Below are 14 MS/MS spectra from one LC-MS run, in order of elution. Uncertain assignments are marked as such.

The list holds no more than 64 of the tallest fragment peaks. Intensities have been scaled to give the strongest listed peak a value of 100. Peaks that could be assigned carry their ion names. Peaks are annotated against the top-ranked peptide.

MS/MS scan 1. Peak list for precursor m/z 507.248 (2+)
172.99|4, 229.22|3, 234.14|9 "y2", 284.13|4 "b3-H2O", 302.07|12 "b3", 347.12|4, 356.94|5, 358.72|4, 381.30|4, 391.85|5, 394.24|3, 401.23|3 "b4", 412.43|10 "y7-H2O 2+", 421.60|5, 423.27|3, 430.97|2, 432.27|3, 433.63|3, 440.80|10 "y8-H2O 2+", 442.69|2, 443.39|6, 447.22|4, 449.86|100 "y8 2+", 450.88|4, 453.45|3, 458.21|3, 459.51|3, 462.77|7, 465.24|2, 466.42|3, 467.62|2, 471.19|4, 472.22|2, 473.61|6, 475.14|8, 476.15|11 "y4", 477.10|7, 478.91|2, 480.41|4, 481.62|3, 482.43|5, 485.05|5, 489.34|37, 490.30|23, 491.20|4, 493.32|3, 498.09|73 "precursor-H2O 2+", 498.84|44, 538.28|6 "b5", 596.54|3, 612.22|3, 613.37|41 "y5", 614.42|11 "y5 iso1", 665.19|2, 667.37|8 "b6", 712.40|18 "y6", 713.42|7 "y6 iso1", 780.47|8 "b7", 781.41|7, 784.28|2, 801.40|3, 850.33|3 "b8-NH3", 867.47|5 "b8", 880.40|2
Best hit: DGEVHQ(+0.98)ISK - high
Molecular formula: C42H68N12O17
Calculated mass: 1012.4825 Da
Share of listed intensity explained: 56%
Backbone bonds with an ion: 7 of 8

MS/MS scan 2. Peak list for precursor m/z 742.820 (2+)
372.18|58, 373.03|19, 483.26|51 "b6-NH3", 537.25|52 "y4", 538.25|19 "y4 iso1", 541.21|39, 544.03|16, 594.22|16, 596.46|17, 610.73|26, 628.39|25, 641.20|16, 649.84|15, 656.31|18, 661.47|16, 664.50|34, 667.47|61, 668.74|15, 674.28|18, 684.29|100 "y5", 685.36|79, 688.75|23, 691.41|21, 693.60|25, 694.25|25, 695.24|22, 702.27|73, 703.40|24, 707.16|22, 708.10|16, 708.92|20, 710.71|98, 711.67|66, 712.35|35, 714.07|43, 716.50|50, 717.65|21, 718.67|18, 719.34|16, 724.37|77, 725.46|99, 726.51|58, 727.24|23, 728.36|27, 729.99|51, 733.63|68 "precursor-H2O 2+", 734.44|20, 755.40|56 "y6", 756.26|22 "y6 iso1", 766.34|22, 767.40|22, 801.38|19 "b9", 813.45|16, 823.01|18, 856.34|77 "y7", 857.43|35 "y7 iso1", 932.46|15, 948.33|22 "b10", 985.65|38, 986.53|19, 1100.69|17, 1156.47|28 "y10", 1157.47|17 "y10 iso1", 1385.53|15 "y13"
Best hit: VGGN(+0.98)GNETAFNEM(+15.99)K - medium; VGGNGN(+0.98)ETAFNEM(+15.99)K - very low

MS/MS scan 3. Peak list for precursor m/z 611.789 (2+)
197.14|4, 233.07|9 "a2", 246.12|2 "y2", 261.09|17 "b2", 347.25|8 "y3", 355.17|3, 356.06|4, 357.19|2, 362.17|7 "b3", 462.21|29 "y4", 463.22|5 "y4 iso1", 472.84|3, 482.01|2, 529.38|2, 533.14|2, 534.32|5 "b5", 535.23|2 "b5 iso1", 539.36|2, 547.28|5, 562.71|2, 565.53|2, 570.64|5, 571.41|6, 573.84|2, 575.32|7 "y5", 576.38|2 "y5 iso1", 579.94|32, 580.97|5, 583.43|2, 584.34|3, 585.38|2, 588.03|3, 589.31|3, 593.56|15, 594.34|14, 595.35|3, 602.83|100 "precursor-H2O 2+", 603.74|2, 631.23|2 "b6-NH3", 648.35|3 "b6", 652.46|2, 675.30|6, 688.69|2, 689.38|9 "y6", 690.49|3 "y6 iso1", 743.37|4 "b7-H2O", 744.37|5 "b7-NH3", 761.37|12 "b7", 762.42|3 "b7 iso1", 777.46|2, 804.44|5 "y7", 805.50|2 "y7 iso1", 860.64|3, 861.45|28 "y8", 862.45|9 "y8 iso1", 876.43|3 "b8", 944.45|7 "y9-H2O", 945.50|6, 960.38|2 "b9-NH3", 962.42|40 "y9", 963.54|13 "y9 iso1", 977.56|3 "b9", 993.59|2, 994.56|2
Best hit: M(+15.99)LTGDNIN(+0.98)TAR - high
Molecular formula: C48H83N15O20S
Calculated mass: 1221.5660 Da
Share of listed intensity explained: 69%
Backbone bonds with an ion: 8 of 10

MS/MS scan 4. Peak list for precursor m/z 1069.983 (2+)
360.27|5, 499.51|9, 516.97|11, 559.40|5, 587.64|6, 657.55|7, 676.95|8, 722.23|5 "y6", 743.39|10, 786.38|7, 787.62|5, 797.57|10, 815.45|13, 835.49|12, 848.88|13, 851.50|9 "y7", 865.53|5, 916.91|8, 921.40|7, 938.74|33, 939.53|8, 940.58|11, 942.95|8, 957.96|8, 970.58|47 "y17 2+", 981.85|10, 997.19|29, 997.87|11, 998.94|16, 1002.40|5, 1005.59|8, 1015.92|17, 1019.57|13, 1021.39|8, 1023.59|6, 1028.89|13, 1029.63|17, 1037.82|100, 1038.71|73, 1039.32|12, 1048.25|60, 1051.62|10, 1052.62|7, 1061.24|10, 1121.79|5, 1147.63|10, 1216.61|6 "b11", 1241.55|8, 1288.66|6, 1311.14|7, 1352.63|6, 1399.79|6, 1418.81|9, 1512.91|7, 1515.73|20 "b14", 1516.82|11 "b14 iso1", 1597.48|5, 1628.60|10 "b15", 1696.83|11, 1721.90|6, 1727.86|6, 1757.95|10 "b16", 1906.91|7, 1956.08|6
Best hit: TPGREDESETNAEVIEM(+15.99)SK via the M+1 peak - medium

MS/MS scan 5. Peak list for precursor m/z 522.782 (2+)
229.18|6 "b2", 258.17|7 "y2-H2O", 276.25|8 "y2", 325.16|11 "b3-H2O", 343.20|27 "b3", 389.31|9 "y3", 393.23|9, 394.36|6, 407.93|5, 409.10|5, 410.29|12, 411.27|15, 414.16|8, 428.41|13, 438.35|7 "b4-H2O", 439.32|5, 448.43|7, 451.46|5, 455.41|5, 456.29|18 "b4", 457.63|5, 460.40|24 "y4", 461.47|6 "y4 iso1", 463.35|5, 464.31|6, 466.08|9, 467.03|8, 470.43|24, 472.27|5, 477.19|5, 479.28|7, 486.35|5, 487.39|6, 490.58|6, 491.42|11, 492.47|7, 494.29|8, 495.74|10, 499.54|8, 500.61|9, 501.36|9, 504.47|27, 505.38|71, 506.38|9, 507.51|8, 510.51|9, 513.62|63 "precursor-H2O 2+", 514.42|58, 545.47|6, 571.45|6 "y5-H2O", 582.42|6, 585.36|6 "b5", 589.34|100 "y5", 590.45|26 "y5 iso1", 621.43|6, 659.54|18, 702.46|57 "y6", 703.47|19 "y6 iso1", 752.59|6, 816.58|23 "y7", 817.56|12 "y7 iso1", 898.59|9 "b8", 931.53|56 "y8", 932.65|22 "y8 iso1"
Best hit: LN(+0.98)NIEAIEK - fairly high; LNN(+0.98)IEAIEK - very low
Molecular formula: C45H77N11O17
Calculated mass: 1043.5499 Da
Share of listed intensity explained: 53%
Backbone bonds with an ion: 8 of 8
From protein: D-proline reductase (Dithiol) proprotein PrdA (prdA, A0A9P3YR60)

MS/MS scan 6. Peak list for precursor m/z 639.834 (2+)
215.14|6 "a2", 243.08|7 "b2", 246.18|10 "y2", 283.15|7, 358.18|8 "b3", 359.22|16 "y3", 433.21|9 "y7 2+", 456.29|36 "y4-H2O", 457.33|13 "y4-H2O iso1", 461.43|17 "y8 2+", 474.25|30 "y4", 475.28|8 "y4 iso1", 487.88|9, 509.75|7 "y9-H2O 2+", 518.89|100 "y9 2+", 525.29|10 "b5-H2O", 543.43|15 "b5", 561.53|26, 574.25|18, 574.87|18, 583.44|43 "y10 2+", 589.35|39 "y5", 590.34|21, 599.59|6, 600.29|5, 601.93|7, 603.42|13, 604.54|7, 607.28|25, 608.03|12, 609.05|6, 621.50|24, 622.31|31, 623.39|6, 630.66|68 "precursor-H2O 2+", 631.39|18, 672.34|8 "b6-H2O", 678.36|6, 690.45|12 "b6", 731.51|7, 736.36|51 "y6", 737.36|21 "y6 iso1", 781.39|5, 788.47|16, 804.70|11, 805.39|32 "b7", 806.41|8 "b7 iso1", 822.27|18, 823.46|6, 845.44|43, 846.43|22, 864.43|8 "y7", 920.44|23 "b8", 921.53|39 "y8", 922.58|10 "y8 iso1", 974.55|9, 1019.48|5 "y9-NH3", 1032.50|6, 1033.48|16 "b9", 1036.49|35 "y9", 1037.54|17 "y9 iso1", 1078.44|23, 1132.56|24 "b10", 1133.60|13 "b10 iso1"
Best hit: IEDGKFN(+0.98)DIVK - high
Molecular formula: C57H91N13O20
Calculated mass: 1277.6503 Da
Share of listed intensity explained: 64%
Backbone bonds with an ion: 10 of 10

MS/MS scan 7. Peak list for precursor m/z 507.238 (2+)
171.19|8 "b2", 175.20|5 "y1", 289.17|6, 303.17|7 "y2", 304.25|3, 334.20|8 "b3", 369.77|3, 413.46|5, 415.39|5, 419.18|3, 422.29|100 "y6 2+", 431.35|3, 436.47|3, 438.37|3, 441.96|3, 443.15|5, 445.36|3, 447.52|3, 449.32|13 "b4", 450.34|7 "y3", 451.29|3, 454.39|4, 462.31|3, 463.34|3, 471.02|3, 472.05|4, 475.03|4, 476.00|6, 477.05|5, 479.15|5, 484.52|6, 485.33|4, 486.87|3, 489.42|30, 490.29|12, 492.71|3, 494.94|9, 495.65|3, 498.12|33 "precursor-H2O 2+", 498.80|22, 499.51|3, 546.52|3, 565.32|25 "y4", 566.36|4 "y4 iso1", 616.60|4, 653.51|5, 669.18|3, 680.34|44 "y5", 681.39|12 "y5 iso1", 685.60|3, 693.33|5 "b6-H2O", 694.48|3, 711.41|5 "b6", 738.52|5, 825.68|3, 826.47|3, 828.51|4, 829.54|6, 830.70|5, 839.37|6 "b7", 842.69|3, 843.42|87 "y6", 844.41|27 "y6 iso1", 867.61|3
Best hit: GIYDN(+0.98)FQR - fairly high
Molecular formula: C45H64N12O15
Calculated mass: 1012.4614 Da
Share of listed intensity explained: 62%
Backbone bonds with an ion: 6 of 7

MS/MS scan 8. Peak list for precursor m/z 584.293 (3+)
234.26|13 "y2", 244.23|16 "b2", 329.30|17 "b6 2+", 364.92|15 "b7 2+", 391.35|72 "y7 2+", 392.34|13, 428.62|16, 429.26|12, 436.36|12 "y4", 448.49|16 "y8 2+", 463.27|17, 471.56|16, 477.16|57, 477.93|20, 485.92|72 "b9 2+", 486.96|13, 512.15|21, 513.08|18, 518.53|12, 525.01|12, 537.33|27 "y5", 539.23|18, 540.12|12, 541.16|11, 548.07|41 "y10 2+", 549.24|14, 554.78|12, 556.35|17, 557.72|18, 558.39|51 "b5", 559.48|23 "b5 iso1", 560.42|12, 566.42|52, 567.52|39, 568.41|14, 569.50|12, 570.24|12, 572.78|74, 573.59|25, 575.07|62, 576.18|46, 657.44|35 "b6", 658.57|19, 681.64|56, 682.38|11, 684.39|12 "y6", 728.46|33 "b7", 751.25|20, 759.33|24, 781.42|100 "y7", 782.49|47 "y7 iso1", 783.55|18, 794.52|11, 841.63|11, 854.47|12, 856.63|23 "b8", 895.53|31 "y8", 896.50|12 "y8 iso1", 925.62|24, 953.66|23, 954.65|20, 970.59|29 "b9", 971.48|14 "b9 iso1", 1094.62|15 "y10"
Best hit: KN(+0.98)SNIVAQNPFTSDSK - low; KNSN(+0.98)IVAQNPFTSDSK - low

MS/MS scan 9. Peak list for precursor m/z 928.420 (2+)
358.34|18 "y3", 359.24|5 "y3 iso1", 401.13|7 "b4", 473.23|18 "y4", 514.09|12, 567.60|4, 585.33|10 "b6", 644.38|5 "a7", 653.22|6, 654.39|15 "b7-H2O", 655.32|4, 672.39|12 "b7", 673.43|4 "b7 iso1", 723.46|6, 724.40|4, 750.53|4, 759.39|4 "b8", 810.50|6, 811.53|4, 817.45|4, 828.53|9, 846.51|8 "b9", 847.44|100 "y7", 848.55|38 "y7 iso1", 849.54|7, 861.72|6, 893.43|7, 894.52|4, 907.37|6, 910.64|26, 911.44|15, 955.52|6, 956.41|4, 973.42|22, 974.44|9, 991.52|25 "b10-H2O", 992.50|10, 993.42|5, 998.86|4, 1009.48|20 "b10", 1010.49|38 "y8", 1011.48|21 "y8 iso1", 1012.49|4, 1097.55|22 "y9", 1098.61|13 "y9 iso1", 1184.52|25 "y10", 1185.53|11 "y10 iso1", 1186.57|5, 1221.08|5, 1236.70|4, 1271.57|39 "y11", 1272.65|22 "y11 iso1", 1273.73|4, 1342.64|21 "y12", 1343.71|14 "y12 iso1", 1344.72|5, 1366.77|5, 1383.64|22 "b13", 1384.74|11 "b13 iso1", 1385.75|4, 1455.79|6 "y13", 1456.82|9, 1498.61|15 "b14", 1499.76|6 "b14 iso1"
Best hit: N(+0.98)GEVLASSSYPNYDPNK - high
Molecular formula: C80H118N20O31
Calculated mass: 1854.8272 Da
Share of listed intensity explained: 71%
Backbone bonds with an ion: 9 of 16

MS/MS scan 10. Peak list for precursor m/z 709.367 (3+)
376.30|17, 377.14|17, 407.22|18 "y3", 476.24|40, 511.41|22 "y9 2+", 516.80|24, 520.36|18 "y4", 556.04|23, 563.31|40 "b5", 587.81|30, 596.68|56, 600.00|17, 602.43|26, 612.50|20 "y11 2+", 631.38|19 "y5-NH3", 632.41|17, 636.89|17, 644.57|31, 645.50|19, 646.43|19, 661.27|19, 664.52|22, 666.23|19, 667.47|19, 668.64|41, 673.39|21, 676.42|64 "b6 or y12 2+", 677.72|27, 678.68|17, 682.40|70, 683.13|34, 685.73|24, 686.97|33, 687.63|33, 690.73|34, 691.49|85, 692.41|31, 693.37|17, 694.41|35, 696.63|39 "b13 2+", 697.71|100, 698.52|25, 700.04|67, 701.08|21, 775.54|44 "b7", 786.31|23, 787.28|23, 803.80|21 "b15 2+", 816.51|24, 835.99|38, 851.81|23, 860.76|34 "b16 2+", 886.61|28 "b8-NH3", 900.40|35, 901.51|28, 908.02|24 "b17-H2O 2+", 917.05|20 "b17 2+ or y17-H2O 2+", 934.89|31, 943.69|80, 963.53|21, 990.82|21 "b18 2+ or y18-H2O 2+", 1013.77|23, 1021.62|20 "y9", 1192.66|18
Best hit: KFVSTLVQDSN(+0.98)GNSQLIM(+15.99)K - medium; KFVSTLVQDSNGN(+0.98)SQLIM(+15.99)K - very low

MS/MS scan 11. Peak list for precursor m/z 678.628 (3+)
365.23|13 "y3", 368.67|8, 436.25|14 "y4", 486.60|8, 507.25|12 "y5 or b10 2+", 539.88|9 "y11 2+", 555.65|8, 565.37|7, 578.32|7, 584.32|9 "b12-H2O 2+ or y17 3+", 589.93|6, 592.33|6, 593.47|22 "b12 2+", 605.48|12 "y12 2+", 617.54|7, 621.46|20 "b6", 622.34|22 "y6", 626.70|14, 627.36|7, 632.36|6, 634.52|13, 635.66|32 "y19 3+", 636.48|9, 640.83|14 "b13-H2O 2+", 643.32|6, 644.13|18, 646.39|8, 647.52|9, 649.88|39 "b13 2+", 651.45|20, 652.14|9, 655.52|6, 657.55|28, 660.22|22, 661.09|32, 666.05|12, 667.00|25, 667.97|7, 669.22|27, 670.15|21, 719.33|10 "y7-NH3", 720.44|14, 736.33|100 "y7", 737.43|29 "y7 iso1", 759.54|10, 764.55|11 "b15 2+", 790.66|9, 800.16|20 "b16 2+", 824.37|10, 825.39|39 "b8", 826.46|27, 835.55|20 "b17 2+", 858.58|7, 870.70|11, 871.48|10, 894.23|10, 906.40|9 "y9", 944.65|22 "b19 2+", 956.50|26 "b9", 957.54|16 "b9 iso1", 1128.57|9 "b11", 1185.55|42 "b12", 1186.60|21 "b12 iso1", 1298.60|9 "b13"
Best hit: EN(-17.03)GHTVGFMGDGINDAAAM(+15.99)K - medium

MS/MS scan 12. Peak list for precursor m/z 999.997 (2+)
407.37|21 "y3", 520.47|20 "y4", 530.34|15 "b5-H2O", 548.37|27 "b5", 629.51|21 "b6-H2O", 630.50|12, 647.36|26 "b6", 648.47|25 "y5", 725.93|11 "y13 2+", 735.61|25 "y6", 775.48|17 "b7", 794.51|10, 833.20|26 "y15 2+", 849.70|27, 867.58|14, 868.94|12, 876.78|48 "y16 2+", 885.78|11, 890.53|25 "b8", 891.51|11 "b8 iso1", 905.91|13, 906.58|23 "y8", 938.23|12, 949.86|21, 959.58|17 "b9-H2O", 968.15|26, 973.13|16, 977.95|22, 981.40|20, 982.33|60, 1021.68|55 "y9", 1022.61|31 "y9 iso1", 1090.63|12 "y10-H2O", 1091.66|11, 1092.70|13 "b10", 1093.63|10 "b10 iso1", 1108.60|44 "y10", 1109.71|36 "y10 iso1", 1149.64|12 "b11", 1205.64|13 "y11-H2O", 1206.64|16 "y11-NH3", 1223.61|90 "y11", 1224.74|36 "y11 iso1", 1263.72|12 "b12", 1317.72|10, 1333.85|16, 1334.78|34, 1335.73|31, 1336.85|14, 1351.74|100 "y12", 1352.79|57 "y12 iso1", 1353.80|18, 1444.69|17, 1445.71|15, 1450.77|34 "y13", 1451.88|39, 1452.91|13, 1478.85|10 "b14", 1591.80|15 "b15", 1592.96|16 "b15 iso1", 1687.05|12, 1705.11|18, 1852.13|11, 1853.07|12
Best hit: FVSTLVQDSN(+0.98)GNSQLIM(+15.99)K via the M+1 peak - fairly high
Molecular formula: C85H140N22O31S
Calculated mass: 1996.9776 Da
Share of listed intensity explained: 64%
Backbone bonds with an ion: 13 of 17

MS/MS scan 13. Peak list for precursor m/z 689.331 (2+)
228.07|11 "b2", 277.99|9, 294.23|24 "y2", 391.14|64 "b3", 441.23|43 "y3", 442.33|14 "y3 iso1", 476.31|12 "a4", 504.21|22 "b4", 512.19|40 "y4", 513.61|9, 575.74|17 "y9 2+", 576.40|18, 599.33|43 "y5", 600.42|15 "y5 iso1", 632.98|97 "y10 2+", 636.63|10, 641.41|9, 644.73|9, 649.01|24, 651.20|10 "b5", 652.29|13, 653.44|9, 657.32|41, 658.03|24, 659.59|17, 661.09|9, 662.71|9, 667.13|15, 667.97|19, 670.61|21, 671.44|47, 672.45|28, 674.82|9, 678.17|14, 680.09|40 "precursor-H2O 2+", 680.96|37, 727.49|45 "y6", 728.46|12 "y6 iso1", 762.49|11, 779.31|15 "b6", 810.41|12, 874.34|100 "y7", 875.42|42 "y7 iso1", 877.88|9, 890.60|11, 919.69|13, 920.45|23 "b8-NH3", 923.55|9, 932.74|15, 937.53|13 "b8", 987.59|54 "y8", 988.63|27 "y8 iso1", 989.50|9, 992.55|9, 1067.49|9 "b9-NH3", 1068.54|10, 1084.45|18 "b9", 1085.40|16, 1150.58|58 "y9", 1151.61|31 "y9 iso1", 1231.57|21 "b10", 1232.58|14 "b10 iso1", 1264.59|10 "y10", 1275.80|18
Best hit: INM(+31.99)IM(+15.99)QSAFFK - fairly high
Molecular formula: C61H96N14O18S2
Calculated mass: 1376.6468 Da
Share of listed intensity explained: 63%
Backbone bonds with an ion: 10 of 10

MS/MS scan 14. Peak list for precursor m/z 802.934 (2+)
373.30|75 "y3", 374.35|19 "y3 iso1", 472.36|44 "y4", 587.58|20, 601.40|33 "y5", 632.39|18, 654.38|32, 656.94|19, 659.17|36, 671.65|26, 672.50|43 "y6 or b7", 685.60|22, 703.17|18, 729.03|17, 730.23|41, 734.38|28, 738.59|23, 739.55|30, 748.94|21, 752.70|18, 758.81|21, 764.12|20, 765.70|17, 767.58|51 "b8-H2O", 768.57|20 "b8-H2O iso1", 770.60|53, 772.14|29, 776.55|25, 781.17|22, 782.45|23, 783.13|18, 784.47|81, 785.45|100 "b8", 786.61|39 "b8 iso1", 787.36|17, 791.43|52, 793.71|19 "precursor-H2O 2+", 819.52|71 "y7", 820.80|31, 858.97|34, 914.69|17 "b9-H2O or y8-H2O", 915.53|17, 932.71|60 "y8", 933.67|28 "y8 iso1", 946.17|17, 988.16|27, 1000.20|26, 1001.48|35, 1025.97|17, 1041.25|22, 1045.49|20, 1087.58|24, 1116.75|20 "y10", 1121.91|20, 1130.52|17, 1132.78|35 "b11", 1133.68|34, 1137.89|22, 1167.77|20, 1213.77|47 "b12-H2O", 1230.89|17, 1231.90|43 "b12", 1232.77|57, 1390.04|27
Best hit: TISGEALLFAEVPEK via the M+1 peak - high
Molecular formula: C73H118N16O24
Calculated mass: 1602.8505 Da
Share of listed intensity explained: 38%
Backbone bonds with an ion: 6 of 14

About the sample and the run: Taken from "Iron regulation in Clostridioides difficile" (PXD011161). Taxonomy: Clostridioides difficile 050-P50-2011. The study examines how Clostridioides difficile adapts to iron limitation and what role the ferric uptake regulator Fur plays, using transcriptomics, proteomics and metabolomics. Wild type and a fur mutant were grown in minimal medium with low (0.2 µM) or high (15 µM) iron and harvested in exponential phase. Sample details: material: cells (cytoplasmic proteome); genotype: wild type; treatment: high iron; dose: 15 µM iron; time: exponential growth phase; medium: Clostridium difficile minimal medium (CDMM). The protease used was trypsin. Mass spectrometer: LTQ Orbitrap Elite. Fragmentation method: CID. Fragment tolerance: 0.5 m/z.